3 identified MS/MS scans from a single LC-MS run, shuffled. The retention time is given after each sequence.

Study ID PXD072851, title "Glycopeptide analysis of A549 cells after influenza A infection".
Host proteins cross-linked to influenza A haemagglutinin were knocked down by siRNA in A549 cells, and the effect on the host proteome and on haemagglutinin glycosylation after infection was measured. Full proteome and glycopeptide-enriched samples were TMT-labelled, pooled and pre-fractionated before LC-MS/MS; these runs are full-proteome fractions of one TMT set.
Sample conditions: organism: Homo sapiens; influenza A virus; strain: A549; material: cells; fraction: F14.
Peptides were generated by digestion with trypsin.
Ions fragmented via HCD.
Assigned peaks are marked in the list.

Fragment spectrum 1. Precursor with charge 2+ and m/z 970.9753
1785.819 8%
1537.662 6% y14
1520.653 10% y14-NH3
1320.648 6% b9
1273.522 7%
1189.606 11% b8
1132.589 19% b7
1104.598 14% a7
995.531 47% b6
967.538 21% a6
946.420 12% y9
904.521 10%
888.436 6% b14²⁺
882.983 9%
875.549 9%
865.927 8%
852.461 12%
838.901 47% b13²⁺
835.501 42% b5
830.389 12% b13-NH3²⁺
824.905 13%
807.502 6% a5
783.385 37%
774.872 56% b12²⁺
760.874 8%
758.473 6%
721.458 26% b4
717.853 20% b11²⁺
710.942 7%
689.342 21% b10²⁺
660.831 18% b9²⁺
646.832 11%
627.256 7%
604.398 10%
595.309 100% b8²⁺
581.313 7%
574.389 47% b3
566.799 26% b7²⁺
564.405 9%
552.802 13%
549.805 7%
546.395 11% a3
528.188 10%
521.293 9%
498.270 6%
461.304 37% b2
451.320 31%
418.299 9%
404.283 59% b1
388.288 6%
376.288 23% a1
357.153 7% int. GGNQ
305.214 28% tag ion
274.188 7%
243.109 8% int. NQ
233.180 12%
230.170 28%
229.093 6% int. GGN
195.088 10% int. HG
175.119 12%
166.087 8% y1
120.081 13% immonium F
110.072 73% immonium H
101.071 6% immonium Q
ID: (tmtpro)-VGIFNC(cam)HGMGGNQVF - almost certain
tR = 95.3 min

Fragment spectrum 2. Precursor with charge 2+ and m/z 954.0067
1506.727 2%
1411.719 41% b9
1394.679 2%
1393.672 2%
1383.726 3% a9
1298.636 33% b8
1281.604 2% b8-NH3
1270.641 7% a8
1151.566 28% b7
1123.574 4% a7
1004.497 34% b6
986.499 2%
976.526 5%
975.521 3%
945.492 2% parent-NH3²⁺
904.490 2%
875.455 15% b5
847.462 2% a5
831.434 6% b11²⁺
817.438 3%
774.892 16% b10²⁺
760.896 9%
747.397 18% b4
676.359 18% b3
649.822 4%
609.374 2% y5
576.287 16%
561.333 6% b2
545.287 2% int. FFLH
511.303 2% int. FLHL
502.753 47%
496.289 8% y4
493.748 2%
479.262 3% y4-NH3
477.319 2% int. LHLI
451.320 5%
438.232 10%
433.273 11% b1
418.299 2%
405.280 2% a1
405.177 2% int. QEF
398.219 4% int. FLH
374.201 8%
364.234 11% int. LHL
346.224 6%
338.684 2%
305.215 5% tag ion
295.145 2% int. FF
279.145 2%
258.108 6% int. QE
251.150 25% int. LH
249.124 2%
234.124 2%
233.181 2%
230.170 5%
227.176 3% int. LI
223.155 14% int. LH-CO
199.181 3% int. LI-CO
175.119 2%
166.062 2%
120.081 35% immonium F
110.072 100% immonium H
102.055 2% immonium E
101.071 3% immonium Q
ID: (tmtpro)-QQDAQEFFLHLIN - almost certain
tR = 114.5 min

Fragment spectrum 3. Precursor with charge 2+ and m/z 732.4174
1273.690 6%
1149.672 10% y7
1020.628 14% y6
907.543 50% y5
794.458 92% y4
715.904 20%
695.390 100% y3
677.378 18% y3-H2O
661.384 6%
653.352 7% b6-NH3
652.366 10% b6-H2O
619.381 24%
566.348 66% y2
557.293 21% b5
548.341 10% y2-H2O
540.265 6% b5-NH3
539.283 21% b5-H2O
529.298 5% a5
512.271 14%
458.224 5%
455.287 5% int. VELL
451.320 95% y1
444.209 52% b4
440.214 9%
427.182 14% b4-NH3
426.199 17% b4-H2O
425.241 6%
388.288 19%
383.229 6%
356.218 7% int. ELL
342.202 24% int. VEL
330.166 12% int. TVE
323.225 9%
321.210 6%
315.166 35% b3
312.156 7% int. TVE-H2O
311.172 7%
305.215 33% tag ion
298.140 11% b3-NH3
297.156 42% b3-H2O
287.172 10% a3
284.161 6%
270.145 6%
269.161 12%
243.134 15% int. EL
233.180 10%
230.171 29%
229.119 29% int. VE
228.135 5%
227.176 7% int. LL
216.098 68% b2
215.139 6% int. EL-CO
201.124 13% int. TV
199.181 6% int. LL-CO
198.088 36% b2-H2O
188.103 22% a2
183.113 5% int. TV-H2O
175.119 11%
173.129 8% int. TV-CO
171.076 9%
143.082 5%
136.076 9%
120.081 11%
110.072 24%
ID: NTVELLVEDK(tmtpro) - almost certain
tR = 70.8 min